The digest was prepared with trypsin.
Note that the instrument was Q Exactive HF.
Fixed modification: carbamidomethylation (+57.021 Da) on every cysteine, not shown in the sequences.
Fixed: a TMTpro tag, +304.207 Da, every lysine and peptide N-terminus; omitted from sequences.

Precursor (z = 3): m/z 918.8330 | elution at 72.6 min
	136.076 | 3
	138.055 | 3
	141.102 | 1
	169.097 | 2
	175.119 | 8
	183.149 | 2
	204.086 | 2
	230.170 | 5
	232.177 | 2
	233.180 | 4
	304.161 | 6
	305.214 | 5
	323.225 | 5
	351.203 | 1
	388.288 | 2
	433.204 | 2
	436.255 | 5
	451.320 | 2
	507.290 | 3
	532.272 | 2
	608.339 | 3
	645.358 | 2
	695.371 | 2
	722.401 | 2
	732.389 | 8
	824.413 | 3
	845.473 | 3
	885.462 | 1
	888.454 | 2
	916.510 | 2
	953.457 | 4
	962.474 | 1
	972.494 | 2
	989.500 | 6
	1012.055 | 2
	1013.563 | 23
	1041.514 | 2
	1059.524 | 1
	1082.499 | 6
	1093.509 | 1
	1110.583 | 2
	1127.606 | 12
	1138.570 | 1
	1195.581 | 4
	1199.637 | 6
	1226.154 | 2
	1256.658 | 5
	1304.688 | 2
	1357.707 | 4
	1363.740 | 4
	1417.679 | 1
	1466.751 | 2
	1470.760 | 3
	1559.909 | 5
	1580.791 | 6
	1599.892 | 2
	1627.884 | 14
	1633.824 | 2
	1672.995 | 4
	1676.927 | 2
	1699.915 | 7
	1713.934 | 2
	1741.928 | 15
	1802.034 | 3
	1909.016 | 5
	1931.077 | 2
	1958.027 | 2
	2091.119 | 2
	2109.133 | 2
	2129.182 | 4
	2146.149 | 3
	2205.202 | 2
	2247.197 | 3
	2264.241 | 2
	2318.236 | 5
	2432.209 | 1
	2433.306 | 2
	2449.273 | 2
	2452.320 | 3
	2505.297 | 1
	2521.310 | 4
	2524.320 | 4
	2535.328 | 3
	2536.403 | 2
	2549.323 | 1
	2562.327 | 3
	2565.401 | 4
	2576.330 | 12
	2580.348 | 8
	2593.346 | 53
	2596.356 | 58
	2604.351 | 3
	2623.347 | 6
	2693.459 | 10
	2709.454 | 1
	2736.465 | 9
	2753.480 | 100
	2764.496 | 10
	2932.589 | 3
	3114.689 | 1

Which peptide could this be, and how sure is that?
1. MATSEEELKNPAISLVEER, almost certain

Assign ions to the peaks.
175.119 y1+ | 304.161 y2+ | 305.214 cleaved tag | 433.204 y3+ | 436.255 b1+ | 507.290 b2+ | 532.272 y4+ | 608.339 b3+ | 645.358 y5+ | 695.371 b4+ | 732.389 y6+ | 824.413 b5+ | 845.473 y7+ | 916.510 y8+ | 953.457 b6+ | 1012.055 b13++ | 1013.563 y9+ | 1082.499 b7+ | 1110.583 y10-NH3+ | 1127.606 y10+ | 1195.581 b8+ | 1559.909 y11+ | 1599.892 a9+ | 1627.884 b9+ | 1672.995 y12+ | 1713.934 a10+ | 1741.928 b10+ | 1802.034 y13+ | 1931.077 y14+ | 2205.202 b15-H2O+ | 2433.306 b17-H2O+